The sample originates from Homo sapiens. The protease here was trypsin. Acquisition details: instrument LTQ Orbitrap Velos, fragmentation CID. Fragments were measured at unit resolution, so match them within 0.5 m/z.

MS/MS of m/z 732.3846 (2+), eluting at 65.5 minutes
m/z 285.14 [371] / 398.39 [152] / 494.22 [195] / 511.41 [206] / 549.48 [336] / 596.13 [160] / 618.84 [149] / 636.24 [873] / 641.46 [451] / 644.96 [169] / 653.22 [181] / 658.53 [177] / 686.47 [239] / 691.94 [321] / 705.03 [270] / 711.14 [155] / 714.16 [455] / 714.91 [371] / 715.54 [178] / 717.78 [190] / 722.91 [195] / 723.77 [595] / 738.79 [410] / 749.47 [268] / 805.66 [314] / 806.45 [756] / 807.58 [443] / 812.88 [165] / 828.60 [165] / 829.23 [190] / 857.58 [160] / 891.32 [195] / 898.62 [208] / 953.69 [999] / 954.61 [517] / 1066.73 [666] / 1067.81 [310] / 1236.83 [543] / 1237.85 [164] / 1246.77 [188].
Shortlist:
1) NLGLLFGLSESDAK, near certain, 99%
Elemental formula: C65H106N16O22
Intensity explained: 68%
Backbone bonds with an ion: 9 of 13
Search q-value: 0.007
Protein match: Ribonuclease P protein subunit p30 (RPP30, P78346)
Measured neutral mass: 1462.755 Da
Peptide ends: one end was not made by the enzyme
Stretches of unproven order: N1-L2, E10-D12, A13-K14
Fragment assignments:
549.48: y5
636.24: y6 +S
749.47: y7 +L
806.45: y8 +G
953.69: y9 +F
1066.73: y10 +L
1236.83: y12 +GL
618.84: y12 2+
285.14: b3 +NLG
398.39: b4 +L
511.41: b5 +L
658.53: b6 +F
715.54: b7 +G
828.60: b8 +L
1246.77: b12
494.22: b5-NH3
641.46: b6-NH3
898.62: b9-NH3
723.77: precursor-H2O 2+
807.58: y8 isotope
954.61: y9 isotope
1067.81: y10 isotope
1237.85: y12 isotope